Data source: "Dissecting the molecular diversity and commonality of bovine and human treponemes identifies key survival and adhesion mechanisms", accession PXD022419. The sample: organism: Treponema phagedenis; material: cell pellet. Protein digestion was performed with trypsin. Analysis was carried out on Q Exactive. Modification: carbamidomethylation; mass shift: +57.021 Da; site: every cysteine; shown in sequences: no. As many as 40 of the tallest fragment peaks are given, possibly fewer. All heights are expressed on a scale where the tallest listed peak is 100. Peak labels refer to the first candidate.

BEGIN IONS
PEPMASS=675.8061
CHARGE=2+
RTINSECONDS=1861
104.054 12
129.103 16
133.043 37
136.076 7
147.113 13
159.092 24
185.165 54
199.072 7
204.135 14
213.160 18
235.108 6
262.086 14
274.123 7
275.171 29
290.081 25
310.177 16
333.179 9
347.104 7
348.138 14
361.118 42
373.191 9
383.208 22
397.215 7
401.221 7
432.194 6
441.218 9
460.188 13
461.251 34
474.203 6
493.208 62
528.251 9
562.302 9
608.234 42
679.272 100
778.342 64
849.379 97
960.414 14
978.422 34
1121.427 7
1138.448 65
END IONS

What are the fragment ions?
y1 +K (147.11), y3 +GE (333.18), y4 +C (493.21), y5 +D (608.23), y6 +A (679.27), y7 +V (778.34), y8 +A (849.38), y9 +E (978.42), y10 +C (1138.45), b2 +VL (213.16), b3 +C (373.19), y1-H2O (129.10), y9-H2O (960.41), y10-NH3 (1121.43), a2 (185.17), int. CE-CO (262.09), int. LC (274.12), int. CE (290.08), int. ADC (347.10), int. CEA (361.12), int. CEAV (460.19), int. LCEA (474.20), imm C(cam) (133.04)

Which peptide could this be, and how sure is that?
VLCEAVADCGEK, 0.99

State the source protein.
TPM domain-containing protein (FUT82_13160, A0A0B7GVR7, Treponema phagedenis), residues 195 to 206.

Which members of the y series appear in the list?
y1, y3, y4, y5, y6, y7, y8, y9 and y10.